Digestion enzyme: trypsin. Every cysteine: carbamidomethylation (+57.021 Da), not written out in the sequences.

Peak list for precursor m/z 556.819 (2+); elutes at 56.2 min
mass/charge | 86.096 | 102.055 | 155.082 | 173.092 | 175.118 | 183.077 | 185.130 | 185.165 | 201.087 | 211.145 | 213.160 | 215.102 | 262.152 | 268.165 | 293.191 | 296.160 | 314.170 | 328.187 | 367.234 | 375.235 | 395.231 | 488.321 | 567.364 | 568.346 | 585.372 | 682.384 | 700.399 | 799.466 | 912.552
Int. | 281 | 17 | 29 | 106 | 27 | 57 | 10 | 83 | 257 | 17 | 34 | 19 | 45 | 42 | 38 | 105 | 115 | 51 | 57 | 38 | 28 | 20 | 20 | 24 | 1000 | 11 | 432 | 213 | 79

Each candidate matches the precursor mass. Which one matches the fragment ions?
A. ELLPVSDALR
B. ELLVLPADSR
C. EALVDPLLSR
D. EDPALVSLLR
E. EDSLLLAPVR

(C)
How many b and y ions match? 1 for A, 2 for B, 11 for C, 2 for D and 1 for E.

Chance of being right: 99%
Fragment ions:
ion	m/z
Imm-L/I	86.096
a1	102.055
a2	173.092
y1	175.118
b2-H2O	183.077
internal-AL	185.130
internal-LV-CO	185.165
b2	201.087
internal-PL	211.145
internal-LV	213.160
internal-VD	215.102
y2	262.152
y5++	293.191
b3-H2O	296.160
b3	314.170
internal-LVD	328.187
y3	375.235
b4-H2O	395.231
y4	488.321
y5-H2O	567.364
y5-NH3	568.346
y5	585.372
y6-H2O	682.384
y6	700.399
y7	799.466
y8	912.552